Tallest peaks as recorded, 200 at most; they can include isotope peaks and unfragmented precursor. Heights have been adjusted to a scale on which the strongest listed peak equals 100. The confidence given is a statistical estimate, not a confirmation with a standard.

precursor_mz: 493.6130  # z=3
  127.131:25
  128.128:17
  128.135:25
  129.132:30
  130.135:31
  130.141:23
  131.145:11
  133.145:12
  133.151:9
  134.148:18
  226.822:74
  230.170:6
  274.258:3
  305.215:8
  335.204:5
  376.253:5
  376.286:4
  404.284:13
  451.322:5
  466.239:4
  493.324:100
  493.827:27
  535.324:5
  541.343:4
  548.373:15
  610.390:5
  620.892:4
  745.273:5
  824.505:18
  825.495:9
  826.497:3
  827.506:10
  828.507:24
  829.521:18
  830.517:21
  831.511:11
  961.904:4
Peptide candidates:
1. (+304.21)-VHQM(+15.99)DPK(+304.21), near certain
PTMs: a TMTpro tag on the N-terminus, oxidation on M4 and a TMTpro tag on K7
Elemental formula: C52[13C]14H109N13[15N]4O18S
Theoretical neutral mass: 1477.8208 Da
Precursor mass error: -2.5 ppm
Matched intensity: 42%
Order not fixed by the main ion series: M4-D5
What each peak is:
y(1): 451.322
y(2): 548.373
b(1): 404.284
b(2): 541.343
b(3)^2: 335.204
b(5)^2: 466.239
a(1): 376.286
cleaved tag: 305.215
reporter: 127.131
reporter: 128.128
reporter: 128.135
reporter: 129.132
reporter: 130.135
reporter: 130.141
reporter: 131.145
reporter: 133.145
reporter: 133.151
reporter: 134.148

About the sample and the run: Material from Bdellovibrio bacteriovorus HD100 was analysed. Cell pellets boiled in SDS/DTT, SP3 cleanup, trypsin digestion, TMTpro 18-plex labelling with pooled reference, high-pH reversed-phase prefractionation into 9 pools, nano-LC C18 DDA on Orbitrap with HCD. Recorded for this sample: strain: HD100 and K-12 MG1655; material: cell pellet; genotype: wild type; medium: Ca/HEPES buffer. Digestion was done with trypsin. The instrument in this experiment was Orbitrap Fusion Lumos.